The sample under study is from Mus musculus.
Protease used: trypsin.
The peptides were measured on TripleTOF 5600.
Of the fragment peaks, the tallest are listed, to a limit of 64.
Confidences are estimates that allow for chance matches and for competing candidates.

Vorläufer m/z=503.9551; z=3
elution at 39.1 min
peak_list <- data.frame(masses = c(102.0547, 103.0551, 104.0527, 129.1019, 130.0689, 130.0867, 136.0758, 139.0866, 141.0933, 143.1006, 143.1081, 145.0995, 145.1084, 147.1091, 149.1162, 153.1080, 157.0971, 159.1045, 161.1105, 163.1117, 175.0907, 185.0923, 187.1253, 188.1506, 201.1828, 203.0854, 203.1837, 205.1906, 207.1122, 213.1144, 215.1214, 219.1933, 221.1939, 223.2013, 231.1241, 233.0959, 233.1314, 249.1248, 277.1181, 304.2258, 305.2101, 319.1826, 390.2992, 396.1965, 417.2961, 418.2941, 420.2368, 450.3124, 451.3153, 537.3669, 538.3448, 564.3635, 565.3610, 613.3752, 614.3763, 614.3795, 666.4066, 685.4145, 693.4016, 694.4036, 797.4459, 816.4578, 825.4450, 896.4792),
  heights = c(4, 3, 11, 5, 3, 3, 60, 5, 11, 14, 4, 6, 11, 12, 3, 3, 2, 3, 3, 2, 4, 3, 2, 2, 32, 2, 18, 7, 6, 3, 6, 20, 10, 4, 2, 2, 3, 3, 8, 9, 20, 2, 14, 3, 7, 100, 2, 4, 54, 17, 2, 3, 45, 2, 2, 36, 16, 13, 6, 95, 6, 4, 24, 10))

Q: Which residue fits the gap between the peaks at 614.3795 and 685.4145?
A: Subtraction gives 71.0350, which matches the residue mass of alanine (A) (71.0371).

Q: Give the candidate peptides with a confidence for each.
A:
#1 (itraq8)-LFEMAYK(itraq8), probability 99%

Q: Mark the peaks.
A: E immonium at 102.0547, M immonium at 104.0527, Y immonium at 136.0758, internal MA-CO at 175.0907, internal MA at 203.0854, internal FE at 277.1181, tag ion at 305.2101, a1 at 390.2992, b1 at 418.2941, y1 at 451.3153, a2 at 537.3669, b2 at 565.3610, y2 at 614.3795, a3 at 666.4066, y3 at 685.4145, b3 at 694.4036, a4 at 797.4459, y4 at 816.4578, b4 at 825.4450, b5 at 896.4792